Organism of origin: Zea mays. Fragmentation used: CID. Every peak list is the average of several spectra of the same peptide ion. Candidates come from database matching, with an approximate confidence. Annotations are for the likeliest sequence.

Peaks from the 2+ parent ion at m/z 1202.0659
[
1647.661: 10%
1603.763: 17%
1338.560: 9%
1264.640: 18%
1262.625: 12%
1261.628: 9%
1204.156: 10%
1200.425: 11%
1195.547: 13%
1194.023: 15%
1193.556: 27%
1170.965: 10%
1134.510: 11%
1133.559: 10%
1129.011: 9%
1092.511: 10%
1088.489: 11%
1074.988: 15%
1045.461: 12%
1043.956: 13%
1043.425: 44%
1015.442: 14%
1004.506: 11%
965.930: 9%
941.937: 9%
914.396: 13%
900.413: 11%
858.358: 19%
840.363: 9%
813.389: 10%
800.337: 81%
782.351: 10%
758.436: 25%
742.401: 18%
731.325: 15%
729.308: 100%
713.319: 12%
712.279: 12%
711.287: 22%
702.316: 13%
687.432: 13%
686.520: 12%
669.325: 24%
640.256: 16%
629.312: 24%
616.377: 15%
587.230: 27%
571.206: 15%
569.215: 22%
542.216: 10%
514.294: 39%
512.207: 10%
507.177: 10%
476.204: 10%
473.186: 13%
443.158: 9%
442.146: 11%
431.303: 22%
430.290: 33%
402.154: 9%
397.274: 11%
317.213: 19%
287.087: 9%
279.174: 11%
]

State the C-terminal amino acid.
K, that is, lysine.

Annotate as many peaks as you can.
y3 317.213, y4 430.290, y5 616.377, y6 687.432, y7 758.436, y11 1261.628, y15 1603.763, y21++ 1045.461, b7 587.230, b9 729.308, b10 800.337, b12 914.396, b13 1043.425, y18-NH3++ 900.413, y23-H2O++ 1129.011, b7-H2O 569.215, b8-H2O 640.256, b9-H2O 711.287, b9-NH3 712.279, b10-H2O 782.351, b11-NH3 840.363, a13 1015.442, precursor-NH3++ 1193.556, y11 iso1 1262.625

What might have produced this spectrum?
  GAQGSDAAAAGGEVEENMAAWLVAK: firm